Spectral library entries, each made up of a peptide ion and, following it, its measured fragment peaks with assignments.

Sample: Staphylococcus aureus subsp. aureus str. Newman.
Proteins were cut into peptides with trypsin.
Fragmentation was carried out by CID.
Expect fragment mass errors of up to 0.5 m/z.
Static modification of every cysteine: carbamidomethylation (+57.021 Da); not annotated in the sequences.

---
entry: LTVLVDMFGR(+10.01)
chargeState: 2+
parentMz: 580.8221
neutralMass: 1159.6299
Mz: [1047.61, 947.44, 946.54, 945.54, 919.76, 901.40, 847.49, 846.43, 833.52, 799.52, 772.42, 770.76, 763.67, 754.50, 748.59, 744.09, 734.39, 733.34, 731.60, 730.56, 716.66, 700.31, 698.00, 695.54, 687.38, 686.42, 681.39, 643.49, 641.36, 635.33, 634.19, 630.14, 610.56, 601.76, 571.77, 568.59, 564.48, 563.38, 562.38, 558.57, 552.26, 546.55, 545.43, 539.51, 526.43, 520.25, 508.30, 498.33, 496.43, 481.37, 473.69, 427.22, 413.26, 409.23, 399.24, 395.30, 389.21, 314.19, 296.15, 251.14, 242.09, 215.19, 213.10, 197.10]
ab: [4, 8, 57, 4, 7, 7, 69, 4, 9, 5, 6, 3, 4, 9, 4, 13, 100, 8, 5, 4, 3, 4, 12, 4, 6, 16, 9, 4, 8, 94, 8, 3, 9, 5, 44, 4, 4, 13, 14, 3, 5, 12, 5, 5, 21, 18, 22, 8, 23, 3, 16, 23, 9, 5, 11, 6, 13, 9, 30, 4, 7, 7, 3, 5]
assignment: ["y9", "y8+i", "y8", null, null, null, "y7", null, null, null, "b7", null, null, "b7-H2O", null, null, "y6", null, null, null, null, null, null, null, null, null, null, null, "b6", "y5", null, null, null, null, "p-H2O²⁺", null, null, null, null, null, null, null, null, null, "b5", "y4", "b5-H2O", null, null, null, "y8²⁺", "b4", null, "b4-H2O", "a4", null, "y3", "b3", "b3-H2O", null, "y2", "b2", null, "b2-H2O"]
P(correct): 99%

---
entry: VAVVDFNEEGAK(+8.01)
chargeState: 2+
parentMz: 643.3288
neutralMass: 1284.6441
Mz: [1186.64, 1131.58, 1115.57, 1073.66, 1060.59, 1017.20, 1016.53, 1015.63, 1003.46, 999.54, 985.66, 917.47, 916.60, 874.52, 859.60, 857.58, 803.61, 802.44, 801.39, 785.56, 784.48, 783.56, 758.58, 672.41, 671.45, 670.42, 655.41, 634.93, 634.07, 631.44, 626.17, 625.21, 620.66, 618.78, 616.68, 615.49, 614.45, 607.64, 600.31, 597.98, 593.75, 585.38, 582.09, 580.07, 572.46, 558.28, 556.29, 549.51, 543.12, 542.26, 541.39, 532.34, 508.59, 500.14, 486.92, 484.32, 483.23, 412.33, 385.27, 369.31, 341.29, 283.29, 270.09, 225.20]
ab: [3, 5, 32, 2, 2, 2, 67, 7, 4, 2, 4, 100, 10, 3, 2, 2, 2, 29, 3, 5, 5, 2, 2, 5, 5, 6, 12, 2, 10, 5, 4, 8, 2, 3, 3, 2, 4, 3, 2, 3, 7, 2, 3, 3, 2, 44, 2, 4, 2, 2, 3, 3, 5, 3, 2, 7, 2, 3, 4, 10, 7, 4, 18, 11]
assignment: ["y11", "b11", "y10", null, "b10", null, "y9", null, "b9", "y9-NH3", "b9-H2O", "y8", null, "b8", null, null, "y7+i", "y7", null, null, "y7-H2O", null, null, null, null, null, "y6", null, null, "b6", null, null, null, null, null, null, null, null, null, null, null, null, null, null, null, "y10²⁺", null, null, null, null, "y5", null, null, null, null, "b5", null, "y4", null, "b4", "a4", "y3", "b3", null]
P(correct): 99%

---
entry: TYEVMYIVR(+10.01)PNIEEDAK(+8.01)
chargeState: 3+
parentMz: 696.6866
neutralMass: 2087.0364
Mz: [1165.77, 1078.68, 999.62, 994.05, 924.49, 923.50, 913.57, 912.69, 903.79, 901.72, 900.48, 848.14, 799.60, 798.64, 787.41, 733.06, 652.08, 651.36, 624.46, 595.41, 594.76, 583.97, 583.29, 545.37, 493.21, 394.16, 265.08, 237.94, 237.09]
ab: [1, 1, 1, 1, 2, 6, 3, 100, 2, 2, 1, 26, 1, 29, 1, 22, 2, 7, 3, 2, 6, 1, 4, 7, 2, 4, 3, 1, 6]
assignment: [null, null, "b8", null, "y8+i", "y8", null, "y15²⁺", null, null, "b7", "y14²⁺", null, "y13²⁺", "b6", "y12²⁺", null, "y11²⁺", "b5", null, "y10²⁺", null, "b9²⁺", "y9²⁺", "b4", "b3", "b2", null, "a2"]
P(correct): 99%